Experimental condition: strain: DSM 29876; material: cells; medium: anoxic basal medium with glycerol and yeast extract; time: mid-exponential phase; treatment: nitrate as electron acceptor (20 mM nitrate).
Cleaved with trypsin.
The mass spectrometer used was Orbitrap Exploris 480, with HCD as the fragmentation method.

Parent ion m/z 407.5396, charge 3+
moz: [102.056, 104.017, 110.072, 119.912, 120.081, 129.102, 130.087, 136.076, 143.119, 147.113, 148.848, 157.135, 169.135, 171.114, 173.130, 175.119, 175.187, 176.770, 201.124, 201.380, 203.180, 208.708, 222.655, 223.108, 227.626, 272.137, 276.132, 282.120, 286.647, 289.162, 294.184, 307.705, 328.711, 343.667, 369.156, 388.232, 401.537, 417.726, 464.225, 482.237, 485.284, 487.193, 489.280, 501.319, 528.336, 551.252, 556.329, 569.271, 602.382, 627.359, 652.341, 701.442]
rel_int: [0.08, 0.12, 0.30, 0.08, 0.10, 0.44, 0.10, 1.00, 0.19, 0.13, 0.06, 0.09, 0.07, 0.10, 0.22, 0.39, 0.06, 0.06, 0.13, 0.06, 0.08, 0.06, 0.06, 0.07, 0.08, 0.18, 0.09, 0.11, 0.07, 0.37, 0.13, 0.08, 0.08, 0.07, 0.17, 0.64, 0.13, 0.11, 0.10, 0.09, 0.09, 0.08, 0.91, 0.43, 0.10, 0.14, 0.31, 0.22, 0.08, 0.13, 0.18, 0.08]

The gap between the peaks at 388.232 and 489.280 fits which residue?
The spacing of 101.048 matches threonine (T), whose residue mass is 101.048.

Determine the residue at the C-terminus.
Arginine (R)

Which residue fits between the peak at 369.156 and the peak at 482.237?
Here the gap is 113.081, a match for leucine or isoleucine (L/I) with its residue mass of 113.084.

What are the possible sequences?
SGHSISYTVNR
Reliability: 0.99
Other candidates: n/a

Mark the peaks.
| m/z | ion |
|---|---|
| 175.119 | y1 |
| 289.162 | y2 |
| 388.232 | y3 |
| 489.280 | y4 |
| 652.341 | y5 |
| 282.120 | b3 |
| 369.156 | b4 |
| 482.237 | b5 |
| 569.271 | b6 |
| 272.137 | y2-NH3 |
| 417.726 | y7-H2O(2+) |
| 464.225 | b5-H2O |
| 551.252 | b6-H2O |
| 276.132 | b6-H2O(2+) |
| 401.537 | p-H2O(3+) |
| 173.130 | internal SI-CO |
| 201.124 | internal SI |
| 110.072 | immonium H |
| 136.076 | immonium Y |

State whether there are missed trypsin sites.
There are none.